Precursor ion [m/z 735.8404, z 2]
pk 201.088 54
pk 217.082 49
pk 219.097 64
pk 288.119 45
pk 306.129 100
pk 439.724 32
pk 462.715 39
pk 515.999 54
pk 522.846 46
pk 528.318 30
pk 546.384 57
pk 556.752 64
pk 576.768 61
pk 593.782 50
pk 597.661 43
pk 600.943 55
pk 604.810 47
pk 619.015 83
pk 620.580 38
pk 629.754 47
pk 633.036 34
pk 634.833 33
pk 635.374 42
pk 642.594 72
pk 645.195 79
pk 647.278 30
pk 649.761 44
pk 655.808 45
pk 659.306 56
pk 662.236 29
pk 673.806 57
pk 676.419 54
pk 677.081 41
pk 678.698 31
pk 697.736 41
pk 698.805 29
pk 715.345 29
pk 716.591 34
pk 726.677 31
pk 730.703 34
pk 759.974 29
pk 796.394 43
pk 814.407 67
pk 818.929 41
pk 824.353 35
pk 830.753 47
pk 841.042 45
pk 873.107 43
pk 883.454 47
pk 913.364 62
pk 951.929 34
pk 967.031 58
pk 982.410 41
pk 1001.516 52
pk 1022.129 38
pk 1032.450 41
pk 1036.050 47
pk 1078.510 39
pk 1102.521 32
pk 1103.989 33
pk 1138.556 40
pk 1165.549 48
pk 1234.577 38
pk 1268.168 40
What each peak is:
y2 +EA 219.10
y3 +S 306.13
b6 814.41
b9 +STY 1165.55
y2-H2O 201.09
y3-H2O 288.12
y9-H2O 982.41
b6-H2O 796.39
b10-H2O 1234.58
Proposed sequence: DK[GG]LNTQSTYSEA
Certainty: 0.90
Close rivals: -
Modifications: a diglycine remnant of ubiquitin on K2
Error: +1.9 ppm
Explained intensity: 17%
Cleavages seen: 3 of 11
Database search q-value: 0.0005
Neutral mass: 1469.666 Da

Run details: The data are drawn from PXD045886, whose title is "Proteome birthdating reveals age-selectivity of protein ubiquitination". The sample originates from Homo sapiens. Sample details: treatment: vehicle (DMSO). The peptides result from digestion with trypsin. Spectra were acquired by HCD fragmentation; the instrument was Orbitrap Fusion Lumos.